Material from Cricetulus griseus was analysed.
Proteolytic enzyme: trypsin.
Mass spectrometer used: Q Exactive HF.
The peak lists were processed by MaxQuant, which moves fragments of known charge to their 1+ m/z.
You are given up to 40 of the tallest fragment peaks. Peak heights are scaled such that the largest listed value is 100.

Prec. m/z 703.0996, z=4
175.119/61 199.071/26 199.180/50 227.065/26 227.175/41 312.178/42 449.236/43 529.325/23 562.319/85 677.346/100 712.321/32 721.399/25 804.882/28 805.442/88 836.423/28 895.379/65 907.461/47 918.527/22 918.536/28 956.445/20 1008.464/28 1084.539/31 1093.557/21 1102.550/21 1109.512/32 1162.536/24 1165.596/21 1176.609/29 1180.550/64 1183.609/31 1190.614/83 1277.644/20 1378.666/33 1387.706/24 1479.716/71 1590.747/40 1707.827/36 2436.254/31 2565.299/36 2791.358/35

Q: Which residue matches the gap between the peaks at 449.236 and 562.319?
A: The spacing of 113.083 matches leucine or isoleucine (L/I), whose residue mass is 113.084.

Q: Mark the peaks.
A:
175.119	y(1) +R
312.178	y(2) +H
449.236	y(3) +H
562.319	y(4) +L
677.346	y(5) +D
805.442	y(6) +K
918.527	y(7) +I
1176.609	y(9) +EE
1378.666	y(11) +SD
1479.716	y(12) +T
804.882	y(13)²⁺ +E
1707.827	y(14) +V
2436.254	y(20)
2565.299	y(21) +E
1102.550	b(9)
1590.747	y(13)-H2O
227.065	b(2)-H2O
712.321	b(6)-H2O
956.445	b(8)-H2O
1084.539	b(9)-H2O
1183.609	b(10)-H2O
529.325	int RPFK

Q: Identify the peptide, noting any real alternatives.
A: EDESIRPFKVETSDEEIKDLHHR (prob. 99%)

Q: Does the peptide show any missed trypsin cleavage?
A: 2, located after K9 and K18.

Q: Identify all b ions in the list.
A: b9.

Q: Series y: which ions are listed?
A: y1, y2, y3, y4, y5, y6, y7, y9, y11, y12, y13, y14, y20 and y21.